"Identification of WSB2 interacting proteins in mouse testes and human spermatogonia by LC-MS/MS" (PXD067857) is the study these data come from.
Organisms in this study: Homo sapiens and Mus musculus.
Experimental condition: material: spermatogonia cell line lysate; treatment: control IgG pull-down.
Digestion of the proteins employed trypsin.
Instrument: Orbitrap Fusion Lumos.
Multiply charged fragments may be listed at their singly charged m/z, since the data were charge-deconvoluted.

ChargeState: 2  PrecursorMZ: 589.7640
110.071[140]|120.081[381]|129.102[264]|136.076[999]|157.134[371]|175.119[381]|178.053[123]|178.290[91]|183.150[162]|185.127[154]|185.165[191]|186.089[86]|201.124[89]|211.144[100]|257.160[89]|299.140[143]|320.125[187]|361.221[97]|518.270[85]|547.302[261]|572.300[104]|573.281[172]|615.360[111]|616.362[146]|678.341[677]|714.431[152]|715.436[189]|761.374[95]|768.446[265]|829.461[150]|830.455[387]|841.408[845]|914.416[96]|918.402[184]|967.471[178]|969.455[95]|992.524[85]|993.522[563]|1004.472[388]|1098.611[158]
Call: SSYYMSWVR (strong, 90%)
Modified residues: none
Chemical formula: C54H75N13O15S
Theoretical neutral mass: 1177.5226 Da
Mass error: -7.8 ppm
Intensity explained: 41%
Bonds covered: 5 of 8
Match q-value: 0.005
Source protein: Ig heavy chain V region RF (P18524)
Location: 49-57
Species: Mus musculus
Neutral mass: 1177.513 Da
Peptide ends: one end was not made by the enzyme
Interpreted peaks: 136.076 = Imm-Y, 175.119 = y1, 257.160 = y2-17, 320.125 = b3-18, 547.302 = y4, 678.341 = y5, 841.408 = y6, 1004.472 = y7